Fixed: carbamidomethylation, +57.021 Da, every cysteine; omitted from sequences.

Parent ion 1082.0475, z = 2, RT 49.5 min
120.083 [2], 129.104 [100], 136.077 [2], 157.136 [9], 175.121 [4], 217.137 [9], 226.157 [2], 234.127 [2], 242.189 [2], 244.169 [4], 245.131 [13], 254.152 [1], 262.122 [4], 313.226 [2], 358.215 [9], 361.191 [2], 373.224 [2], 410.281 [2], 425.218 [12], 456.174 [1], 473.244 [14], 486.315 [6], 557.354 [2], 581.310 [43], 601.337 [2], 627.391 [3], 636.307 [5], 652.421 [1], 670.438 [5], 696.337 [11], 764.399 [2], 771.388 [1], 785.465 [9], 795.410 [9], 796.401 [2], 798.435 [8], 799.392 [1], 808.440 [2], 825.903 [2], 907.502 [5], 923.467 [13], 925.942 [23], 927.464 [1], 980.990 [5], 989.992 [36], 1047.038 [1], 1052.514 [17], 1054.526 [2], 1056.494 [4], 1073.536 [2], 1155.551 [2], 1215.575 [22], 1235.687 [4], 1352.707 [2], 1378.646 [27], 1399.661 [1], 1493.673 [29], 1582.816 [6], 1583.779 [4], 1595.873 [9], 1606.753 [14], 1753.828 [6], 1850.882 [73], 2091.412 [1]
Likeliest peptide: AIKPFLDYYEQVDGVSYR
Confidence: 99%
Modified residues: none; Theoretical neutral mass: 2162.0684 Da; Share of listed intensity explained: 71%; Protein's organism: Homo sapiens
What each peak is: 1850.882 y15 | 581.310 y5 | 989.992 y16++ | 1493.673 y12 | 1378.646 y11 | 925.942 y15++ | 1215.575 y10 | 1052.514 y9 | 473.244 int. PFLD | 1606.753 y13 | 245.131 int. PF | 923.467 y8 | 425.218 y3 | 696.337 y6 | 157.136 a2 | 217.137 int. PF-CO | 795.410 y7 | 785.465 b7 | 358.215 int. PFL | 486.315 int. IKPF | 1753.828 y14 | 980.990 y16-H2O++ | 636.307 int. PFLDY | 670.438 b6 | 175.121 y1 | 242.189 int. IK | 313.226 b3 | 410.281 b4 | 557.354 b5 | 1073.536 prec-NH3++ | 226.157 int. KP | 120.083 imm F | 136.077 imm Y | 652.421 b6-H2O

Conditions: Sample from Homo sapiens. Fragment ions were generated by HCD.